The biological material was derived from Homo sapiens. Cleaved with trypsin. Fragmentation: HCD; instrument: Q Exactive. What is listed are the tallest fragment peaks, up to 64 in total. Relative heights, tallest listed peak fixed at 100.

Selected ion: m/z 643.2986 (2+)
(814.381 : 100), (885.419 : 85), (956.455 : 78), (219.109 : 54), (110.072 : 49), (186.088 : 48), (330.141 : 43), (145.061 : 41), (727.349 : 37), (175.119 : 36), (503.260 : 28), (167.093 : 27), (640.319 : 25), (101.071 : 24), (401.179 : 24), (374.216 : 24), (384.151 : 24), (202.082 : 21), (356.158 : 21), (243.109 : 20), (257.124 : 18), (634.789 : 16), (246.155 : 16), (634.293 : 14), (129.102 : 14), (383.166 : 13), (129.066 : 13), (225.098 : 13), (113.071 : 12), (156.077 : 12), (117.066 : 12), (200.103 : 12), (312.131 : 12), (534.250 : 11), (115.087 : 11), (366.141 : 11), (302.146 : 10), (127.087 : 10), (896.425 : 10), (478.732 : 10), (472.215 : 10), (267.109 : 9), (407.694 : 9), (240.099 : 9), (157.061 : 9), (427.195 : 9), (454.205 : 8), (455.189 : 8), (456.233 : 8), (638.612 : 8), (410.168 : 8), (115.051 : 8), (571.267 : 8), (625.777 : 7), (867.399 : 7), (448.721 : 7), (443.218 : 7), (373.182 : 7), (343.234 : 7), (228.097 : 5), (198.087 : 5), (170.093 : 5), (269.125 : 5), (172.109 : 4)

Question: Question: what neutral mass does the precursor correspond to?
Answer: Using (m/z − 1.00728) × 2, the mass is 1284.583 Da.

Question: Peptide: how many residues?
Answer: It contains 13 residues.

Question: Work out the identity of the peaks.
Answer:
175.119  y1+ +R
246.155  y2+ +A
374.216  y3+ +Q
503.260  y4+ +E
640.319  y5+ +H
727.349  y6+ +S
814.381  y7+ +S
407.694  y7++
885.419  y8+ +A
956.455  y9+ +A
478.732  y9++
571.267  y11++ +GQ
145.061  b2+ +SG
202.082  b3+ +G
330.141  b4+ +Q
401.179  b5+ +A
472.215  b6+ +A
534.250  y10-NH3++
312.131  b4-H2O+
383.166  b5-H2O+
384.151  b5-NH3+
454.205  b6-H2O+
455.189  b6-NH3+
117.066  a2+
302.146  a4+
373.182  a5+
634.293  precursor-H2O++
634.789  precursor-NH3++
115.051  internal GG
172.109  internal QA-CO
186.088  internal GQ
200.103  internal QA
225.098  internal SH
243.109  internal GGQ
257.124  internal GQA
267.109  internal HE
101.071  imm. Q
110.072  imm. H

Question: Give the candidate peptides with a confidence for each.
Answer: SGGQAASSHEQAR (99%)

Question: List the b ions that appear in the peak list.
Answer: b2, b3, b4, b5 and b6.

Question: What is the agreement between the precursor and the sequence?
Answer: The calculated m/z equals 643.2976; accordingly, the error equals +1.5 ppm.